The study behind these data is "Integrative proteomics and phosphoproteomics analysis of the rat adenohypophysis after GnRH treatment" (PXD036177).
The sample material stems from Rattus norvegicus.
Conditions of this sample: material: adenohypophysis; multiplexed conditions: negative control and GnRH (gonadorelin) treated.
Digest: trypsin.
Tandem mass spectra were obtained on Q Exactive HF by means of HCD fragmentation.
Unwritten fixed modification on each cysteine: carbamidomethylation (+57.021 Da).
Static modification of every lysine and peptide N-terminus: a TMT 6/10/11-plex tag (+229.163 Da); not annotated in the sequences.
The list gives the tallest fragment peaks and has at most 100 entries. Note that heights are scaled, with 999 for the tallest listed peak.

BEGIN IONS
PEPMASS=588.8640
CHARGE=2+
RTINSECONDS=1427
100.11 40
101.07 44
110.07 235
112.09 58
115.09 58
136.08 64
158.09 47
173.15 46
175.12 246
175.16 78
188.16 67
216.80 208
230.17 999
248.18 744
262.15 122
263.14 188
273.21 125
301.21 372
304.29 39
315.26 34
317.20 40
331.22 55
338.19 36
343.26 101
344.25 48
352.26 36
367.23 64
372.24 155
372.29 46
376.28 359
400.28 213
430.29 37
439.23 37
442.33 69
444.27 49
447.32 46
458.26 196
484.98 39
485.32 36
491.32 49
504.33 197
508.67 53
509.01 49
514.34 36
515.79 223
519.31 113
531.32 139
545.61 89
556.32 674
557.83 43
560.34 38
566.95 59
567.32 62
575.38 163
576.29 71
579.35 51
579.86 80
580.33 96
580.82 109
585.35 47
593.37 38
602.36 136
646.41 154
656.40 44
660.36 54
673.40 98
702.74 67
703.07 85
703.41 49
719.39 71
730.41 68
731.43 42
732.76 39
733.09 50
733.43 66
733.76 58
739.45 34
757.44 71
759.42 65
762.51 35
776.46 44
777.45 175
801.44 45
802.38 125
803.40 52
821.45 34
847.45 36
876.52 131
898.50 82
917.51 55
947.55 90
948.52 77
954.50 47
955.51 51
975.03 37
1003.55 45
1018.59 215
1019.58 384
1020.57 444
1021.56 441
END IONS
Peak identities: cleaved tag 230.17 | a1+ 273.21 | b1+ 301.21 | a2+ 372.29 | y1+ 376.28 | b2+ 400.28 | y2-NH3+ 430.29 | y2+ 447.32 | y3+ 504.33 | b3+ 531.32 | y4+ 575.38 | parent-H2O++ 579.86 | b4+ 602.36 | y5+ 646.41 | b5+ 673.40 | b6+ 730.41 | y6+ 777.45 | b7+ 801.44 | y7+ 876.52
First choice: AVMAAGAK, confident
Elemental formula: C46[13C]8H95N11[15N]2O13S | Intensity explained: 30% | Bond coverage: 7 of 7 | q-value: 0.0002 | Taxon: Rattus norvegicus | Precursor neutral mass: 1175.713 Da | Residues whose order the peaks leave open: none